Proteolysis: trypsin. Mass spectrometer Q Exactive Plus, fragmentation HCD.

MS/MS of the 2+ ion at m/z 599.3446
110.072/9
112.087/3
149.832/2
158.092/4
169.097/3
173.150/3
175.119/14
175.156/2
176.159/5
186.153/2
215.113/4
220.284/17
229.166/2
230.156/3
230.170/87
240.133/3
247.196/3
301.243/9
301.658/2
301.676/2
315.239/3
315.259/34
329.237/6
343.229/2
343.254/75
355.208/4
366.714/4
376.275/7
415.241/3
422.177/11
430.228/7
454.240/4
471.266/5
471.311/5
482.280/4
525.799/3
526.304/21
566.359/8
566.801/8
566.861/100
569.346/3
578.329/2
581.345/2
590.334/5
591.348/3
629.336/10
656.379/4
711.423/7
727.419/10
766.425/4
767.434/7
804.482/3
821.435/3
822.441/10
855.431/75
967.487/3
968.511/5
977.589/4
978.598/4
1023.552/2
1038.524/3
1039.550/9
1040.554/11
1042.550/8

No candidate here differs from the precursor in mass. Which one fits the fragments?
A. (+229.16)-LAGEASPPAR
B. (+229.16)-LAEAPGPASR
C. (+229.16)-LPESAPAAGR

Option C. Matches among the b and y ions: 5 for A, 5 for B and 8 for C.

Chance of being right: 98%
Marked peaks: y1 175.119, y5 471.266, y7 629.336, y9 855.431, b1 343.254, b3 569.346, b4 656.379, b5 727.419, y1-NH3 158.092, y2-NH3 215.113, y5-NH3 454.240, a1 315.259, prec-H2O++ 590.334, APA internal 240.133, imm. R-NH3 112.087, intact tag 230.170